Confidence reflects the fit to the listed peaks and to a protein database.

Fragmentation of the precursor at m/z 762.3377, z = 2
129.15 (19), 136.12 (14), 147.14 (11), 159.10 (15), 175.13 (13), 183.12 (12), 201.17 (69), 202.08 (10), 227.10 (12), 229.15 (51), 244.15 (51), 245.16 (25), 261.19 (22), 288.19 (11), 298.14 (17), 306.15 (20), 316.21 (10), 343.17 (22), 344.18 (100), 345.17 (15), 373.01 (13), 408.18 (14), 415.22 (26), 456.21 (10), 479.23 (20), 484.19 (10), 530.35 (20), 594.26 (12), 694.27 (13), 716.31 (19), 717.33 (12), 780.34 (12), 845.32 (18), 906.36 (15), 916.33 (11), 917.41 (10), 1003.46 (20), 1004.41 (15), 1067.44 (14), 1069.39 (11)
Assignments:
y1: 147.14
y3: 261.19
y4: 408.18
y5: 479.23
y6: 594.26
y7: 780.34
y10: 1067.44
b2: 229.15
b3: 344.18
y1-H2O: 129.15
y3-NH3: 244.15
a2: 201.17
a3: 316.21
imm. W: 159.10
Match: VEDLSAEWDAM[+15.9949]GGK
Confidence: 0.99
Chemical formula: C64H98N16O25S
Error: -0.1 ppm
Share of listed intensity explained: 52%
Bond coverage: 9 of 13
Protein match: Fibronectin type III and SPRY domain-containing protein 1 (Fsd1, Q7TPM6)
Species: Mus musculus
Observed mass: 1522.661 Da
Residues the ladder does not order: V1-E2, S5-E7

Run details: Sample source (organism): Mus musculus. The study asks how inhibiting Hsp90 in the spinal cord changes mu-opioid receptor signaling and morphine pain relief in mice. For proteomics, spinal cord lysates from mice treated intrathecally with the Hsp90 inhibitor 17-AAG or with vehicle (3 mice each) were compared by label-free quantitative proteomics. Sample details: material: spinal cord lysate; extract: SDS-PAGE gel slice, in-gel trypsin digest. Spectra were acquired on Orbitrap Fusion Lumos. Fragment tolerance: 0.5 m/z.